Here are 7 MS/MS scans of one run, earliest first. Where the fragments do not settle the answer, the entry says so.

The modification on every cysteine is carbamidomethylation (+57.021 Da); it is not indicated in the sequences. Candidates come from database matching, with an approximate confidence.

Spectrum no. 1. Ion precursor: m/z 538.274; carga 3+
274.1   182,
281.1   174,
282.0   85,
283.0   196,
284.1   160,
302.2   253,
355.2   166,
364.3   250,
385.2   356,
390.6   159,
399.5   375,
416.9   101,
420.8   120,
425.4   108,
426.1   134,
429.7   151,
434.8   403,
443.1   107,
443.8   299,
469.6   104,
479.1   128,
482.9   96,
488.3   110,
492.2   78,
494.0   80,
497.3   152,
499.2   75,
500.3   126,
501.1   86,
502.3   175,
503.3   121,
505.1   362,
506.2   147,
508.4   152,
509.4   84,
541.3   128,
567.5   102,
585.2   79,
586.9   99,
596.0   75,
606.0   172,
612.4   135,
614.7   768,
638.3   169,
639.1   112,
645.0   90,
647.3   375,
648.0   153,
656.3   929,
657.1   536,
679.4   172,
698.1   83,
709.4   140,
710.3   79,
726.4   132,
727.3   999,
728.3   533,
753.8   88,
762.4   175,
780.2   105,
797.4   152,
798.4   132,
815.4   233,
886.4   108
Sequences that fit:
1. DWGKAVASAN[+0.9840]ARPPTA (very strong, 99%)
Formula: C70H109N21O23 | Calculated monoisotopic mass: 1611.8005 Da | Share of listed intensity explained: 37% | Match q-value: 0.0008 | Order not fixed by the main ion series: D1-W2, G3-S8, P13-T15
Interpreted peaks:
- 274.1: a2
- 385.2: y4
- 399.5: y8(2+) or b8-H2O(2+)
- 492.2: b10-H2O(2+)
- 541.3: y5
- 612.4: y6
- 614.7: b12(2+)
- 656.3: y14(2+)
- 709.4: y7-H2O
- 727.3: y7
- 762.4: b15(2+)
- 797.4: b8-H2O
- 815.4: b8
- 886.4: b9

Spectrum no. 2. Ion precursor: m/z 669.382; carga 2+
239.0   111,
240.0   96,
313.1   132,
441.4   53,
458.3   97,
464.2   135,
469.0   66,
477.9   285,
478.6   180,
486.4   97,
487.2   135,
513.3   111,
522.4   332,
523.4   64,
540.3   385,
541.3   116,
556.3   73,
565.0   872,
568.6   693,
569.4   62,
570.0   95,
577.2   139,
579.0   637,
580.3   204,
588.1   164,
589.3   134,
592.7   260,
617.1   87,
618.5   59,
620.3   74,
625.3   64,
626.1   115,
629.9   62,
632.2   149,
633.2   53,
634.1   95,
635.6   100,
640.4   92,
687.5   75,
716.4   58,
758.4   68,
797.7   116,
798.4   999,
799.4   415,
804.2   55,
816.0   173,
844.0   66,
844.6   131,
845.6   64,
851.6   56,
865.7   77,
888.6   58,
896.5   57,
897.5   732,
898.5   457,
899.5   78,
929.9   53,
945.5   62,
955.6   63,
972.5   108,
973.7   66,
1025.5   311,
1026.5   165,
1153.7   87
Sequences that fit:
1. AIQKVFARQ[+0.9840]IY (strong, 95%)
Formula: C63H100N16O16 | Calculated monoisotopic mass: 1336.7503 Da | Share of listed intensity explained: 48% | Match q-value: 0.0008 | Order not fixed by the main ion series: R8-I10
Interpreted peaks:
- 313.1: b3
- 441.4: b4
- 513.3: y8(2+) or b9-H2O(2+)
- 522.4: b9(2+) or b5-H2O
- 540.3: b5
- 541.3: b5 M+1
- 577.2: y9(2+)
- 579.0: b10(2+)
- 580.3: y4
- 634.1: y10(2+)
- 687.5: b6
- 758.4: b7
- 798.4: y6
- 799.4: y6 M+1
- 896.5: b8-H2O
- 897.5: y7
- 898.5: y7 M+1
- 1025.5: y8
- 1153.7: y9

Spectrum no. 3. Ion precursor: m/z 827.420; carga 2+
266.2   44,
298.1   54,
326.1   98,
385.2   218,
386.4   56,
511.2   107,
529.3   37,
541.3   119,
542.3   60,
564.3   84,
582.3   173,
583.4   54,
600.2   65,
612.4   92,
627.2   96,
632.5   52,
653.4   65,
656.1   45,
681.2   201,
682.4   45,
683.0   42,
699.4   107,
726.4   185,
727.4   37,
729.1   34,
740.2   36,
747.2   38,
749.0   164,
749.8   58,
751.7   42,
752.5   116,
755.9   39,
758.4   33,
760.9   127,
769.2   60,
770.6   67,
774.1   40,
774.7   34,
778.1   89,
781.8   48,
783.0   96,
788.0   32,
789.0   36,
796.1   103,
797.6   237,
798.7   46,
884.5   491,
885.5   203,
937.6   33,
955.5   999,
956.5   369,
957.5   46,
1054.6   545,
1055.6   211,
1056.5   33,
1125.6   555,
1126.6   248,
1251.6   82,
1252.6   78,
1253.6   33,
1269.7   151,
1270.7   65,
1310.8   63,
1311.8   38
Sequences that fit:
1. [+42.0106]-DWGKAVASANARPPTA (moderate, 75%)
Interpreted peaks:
- 326.1: b2-H2O
- 385.2: y4
- 511.2: b4-H2O
- 529.3: b4
- 541.3: y5
- 582.3: b5-H2O
- 583.4: b5-H2O M+1
- 600.2: b5
- 612.4: y6
- 681.2: b6-H2O
- 699.4: b6
- 726.4: y7
- 727.4: y7 M+1
- 749.0: y15(2+)
- 752.5: b7-H2O
- 783.0: b15(2+)
- 797.6: y8
- 798.7: y8 M+1
- 884.5: y9
- 885.5: y9 M+1
- 937.6: y10-H2O
- 955.5: y10
- 956.5: y10 M+1
- 1054.6: y11
- 1055.6: y11 M+1
- 1125.6: y12
- 1126.6: y12 M+1
- 1251.6: b12-H2O
- 1269.7: b12
- 1270.7: b12 M+1
- 1310.8: y14
- 1311.8: y14 M+1

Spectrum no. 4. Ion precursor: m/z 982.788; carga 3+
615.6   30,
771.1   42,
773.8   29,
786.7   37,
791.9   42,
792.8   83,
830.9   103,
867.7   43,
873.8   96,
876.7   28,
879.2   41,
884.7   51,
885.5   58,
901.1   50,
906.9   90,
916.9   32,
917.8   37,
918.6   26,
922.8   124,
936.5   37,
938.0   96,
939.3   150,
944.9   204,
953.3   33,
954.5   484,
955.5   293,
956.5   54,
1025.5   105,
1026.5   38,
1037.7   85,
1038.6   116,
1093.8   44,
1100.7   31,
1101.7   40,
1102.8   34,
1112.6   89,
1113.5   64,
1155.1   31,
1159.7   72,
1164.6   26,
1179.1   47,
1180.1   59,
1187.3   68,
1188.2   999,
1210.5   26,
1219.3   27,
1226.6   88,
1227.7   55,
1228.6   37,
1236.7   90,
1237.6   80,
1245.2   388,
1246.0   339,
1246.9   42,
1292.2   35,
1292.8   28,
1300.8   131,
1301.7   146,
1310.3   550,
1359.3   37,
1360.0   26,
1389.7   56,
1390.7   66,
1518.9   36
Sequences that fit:
1. DNVENGN[+0.9840]EAKRSLEYNSAPNYRELY (moderate, 65%)
2. DNVEN[+0.9840]GNEAKRSLEYNSAPNYRELY (very weak, 25%)
Localization is not certain.
Interpreted peaks for the leading candidate:
- 792.8: y20(3+)
- 830.9: y21(3+)
- 873.8: y22(3+)
- 906.9: y23(3+)
- 922.8: b24(3+)
- 936.5: y7-H2O
- 938.0: y15(2+)
- 944.9: y24(3+)
- 954.5: y7
- 955.5: y7 M+1
- 1025.5: y8
- 1026.5: y8 M+1
- 1037.7: y17(2+)
- 1112.6: y9
- 1113.5: y9 M+1
- 1159.7: y19(2+)
- 1188.2: y20(2+)
- 1210.5: b11-H2O
- 1226.6: y10
- 1227.7: y10 M+1
- 1245.2: y21(2+)
- 1300.8: y22-H2O(2+)
- 1359.3: y23(2+)
- 1389.7: y11
- 1518.9: y12

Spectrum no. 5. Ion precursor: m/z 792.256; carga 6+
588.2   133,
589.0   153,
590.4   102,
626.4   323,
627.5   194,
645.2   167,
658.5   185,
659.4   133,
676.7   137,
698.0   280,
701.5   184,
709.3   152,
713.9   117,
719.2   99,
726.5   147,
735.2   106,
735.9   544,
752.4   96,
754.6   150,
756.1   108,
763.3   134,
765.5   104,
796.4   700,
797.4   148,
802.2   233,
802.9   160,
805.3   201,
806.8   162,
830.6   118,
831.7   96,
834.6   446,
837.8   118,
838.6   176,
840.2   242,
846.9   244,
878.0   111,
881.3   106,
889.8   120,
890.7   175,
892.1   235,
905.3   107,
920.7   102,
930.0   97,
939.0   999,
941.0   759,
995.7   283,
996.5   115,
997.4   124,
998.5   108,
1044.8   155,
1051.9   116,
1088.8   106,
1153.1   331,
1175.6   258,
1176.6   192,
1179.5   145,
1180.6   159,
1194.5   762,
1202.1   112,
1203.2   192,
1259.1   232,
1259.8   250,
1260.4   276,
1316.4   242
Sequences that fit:
1. DIDM[+15.9949]SKRAGELTTEELERIVTIIQNPSQFKIPSWFLNRQK isolated at M+1 (moderate, 80%)
Interpreted peaks:
- 805.3: y6
- 846.9: b15(2+) or y13(2+)
- 939.0: y23(3+) or y15(2+)
- 1175.6: y9
- 1176.6: y9 M+1
- 1259.1: b22(2+)

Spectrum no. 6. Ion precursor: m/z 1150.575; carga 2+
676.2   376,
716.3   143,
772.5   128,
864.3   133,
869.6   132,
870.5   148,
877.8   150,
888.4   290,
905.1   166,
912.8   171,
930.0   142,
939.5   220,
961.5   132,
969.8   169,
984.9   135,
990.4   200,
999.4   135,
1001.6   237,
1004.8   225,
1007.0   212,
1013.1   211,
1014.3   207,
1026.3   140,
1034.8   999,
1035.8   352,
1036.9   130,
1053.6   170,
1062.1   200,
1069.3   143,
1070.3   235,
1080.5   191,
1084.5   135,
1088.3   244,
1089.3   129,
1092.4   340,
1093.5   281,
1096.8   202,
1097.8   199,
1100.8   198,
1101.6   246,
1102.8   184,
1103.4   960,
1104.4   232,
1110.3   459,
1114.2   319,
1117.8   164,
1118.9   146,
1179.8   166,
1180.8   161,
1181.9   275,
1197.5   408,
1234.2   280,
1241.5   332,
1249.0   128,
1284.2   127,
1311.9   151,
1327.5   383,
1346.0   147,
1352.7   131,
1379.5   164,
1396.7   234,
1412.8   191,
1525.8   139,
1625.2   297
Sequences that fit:
1. [+42.0106]-DGIGGAYAENLPVILVSGSPNTN (very weak, 35%)
Interpreted peaks:
- 676.2: y7 or b7
- 888.4: y9
- 990.4: b10
- 1001.6: y10
- 1103.4: b11
- 1104.4: b11 M+1
- 1197.5: y12
- 1412.8: b14
- 1525.8: b15

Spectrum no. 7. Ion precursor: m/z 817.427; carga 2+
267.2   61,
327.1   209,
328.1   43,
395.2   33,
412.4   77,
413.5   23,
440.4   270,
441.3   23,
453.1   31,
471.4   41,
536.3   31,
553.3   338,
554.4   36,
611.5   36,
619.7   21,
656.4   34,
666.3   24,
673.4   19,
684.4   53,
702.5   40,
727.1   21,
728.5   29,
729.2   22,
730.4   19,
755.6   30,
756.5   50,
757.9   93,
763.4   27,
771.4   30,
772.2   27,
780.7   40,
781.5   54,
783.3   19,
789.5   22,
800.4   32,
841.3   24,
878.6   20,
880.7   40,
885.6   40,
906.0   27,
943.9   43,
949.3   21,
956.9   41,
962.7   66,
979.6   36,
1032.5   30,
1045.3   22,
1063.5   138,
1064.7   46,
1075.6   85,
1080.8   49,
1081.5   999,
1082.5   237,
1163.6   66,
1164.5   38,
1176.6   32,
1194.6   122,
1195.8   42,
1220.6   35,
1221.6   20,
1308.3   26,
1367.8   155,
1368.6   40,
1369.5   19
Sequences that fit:
1. [+26.0157]-DANIIPVETALGFFT (strong, 85%)
Calculated monoisotopic mass: 1632.8399 Da | Share of listed intensity explained: 69% | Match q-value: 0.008 | Order not fixed by the main ion series: D1-N3, P6-V7, A10-L11, F14-T15
Interpreted peaks:
- 267.2: y2
- 327.1: b3
- 440.4: b4
- 441.3: b4 M+1
- 453.1: y4-H2O
- 471.4: y4
- 536.3: b5-NH3
- 553.3: b5
- 554.4: b5 M+1
- 756.5: y7
- 885.6: y8
- 979.6: b9
- 1032.5: b10-H2O
- 1063.5: y10-H2O
- 1081.5: y10
- 1082.5: y10 M+1
- 1163.6: b11
- 1164.5: b11 M+1
- 1176.6: y11-H2O
- 1194.6: y11
- 1195.8: y11 M+1
- 1220.6: b12
- 1221.6: b12 M+1
- 1367.8: b13
- 1368.6: b13 M+1

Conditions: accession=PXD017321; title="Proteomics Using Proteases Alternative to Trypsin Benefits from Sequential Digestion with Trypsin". The sample analysed here came from Schizosaccharomyces pombe OY26. The study compares proteases alternative to trypsin (elastase, AspN, GluC, chymotrypsin, proteinase K), alone or in sequential digestion with trypsin, for protein identification and sequence coverage in fission yeast whole cell lysates. The runs deposited here are replicate digests of one lysate with AspN or GluC. Experimental condition: strain: oy26; material: whole cell lysate; extract: in-gel digest with AspN. Proteins were digested with Asp-N. Note that the data were acquired on LTQ Orbitrap Elite with CID fragmentation. Fragment masses are of low resolution, good to about 0.5 m/z.